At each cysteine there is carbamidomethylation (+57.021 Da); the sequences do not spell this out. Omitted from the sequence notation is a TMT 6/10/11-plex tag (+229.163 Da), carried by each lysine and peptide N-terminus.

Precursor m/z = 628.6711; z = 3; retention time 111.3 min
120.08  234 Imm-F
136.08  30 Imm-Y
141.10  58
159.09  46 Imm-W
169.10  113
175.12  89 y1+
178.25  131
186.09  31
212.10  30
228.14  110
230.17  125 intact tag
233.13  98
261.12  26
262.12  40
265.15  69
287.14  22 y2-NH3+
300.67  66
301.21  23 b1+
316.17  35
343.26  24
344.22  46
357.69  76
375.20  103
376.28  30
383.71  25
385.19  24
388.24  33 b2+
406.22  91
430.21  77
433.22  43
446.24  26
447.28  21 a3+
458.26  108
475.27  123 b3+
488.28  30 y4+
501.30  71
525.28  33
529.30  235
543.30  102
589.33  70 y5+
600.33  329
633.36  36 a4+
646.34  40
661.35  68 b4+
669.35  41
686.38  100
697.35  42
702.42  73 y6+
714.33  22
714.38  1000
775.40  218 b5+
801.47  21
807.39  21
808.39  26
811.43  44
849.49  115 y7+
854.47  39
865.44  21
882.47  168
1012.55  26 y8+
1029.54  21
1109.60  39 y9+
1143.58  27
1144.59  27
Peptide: ASSWNPYFLTAIER [99%]
PTMs: only the fixed ones | Monoisotopic mass: 1882.9780 Da | Precursor mass error: +7.1 ppm | Intensity explained: 27% | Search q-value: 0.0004 | Order not fixed by the main ion series: A11-E13

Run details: The sample was obtained from Desulfitobacterium hafniense DCB-2. Recorded for this sample: strain: DCB-2; material: cells; extract: OFF-Gel peptide fraction; fraction: 07. Proteins were proteolysed with trypsin. Acquired on Orbitrap Fusion Lumos with HCD.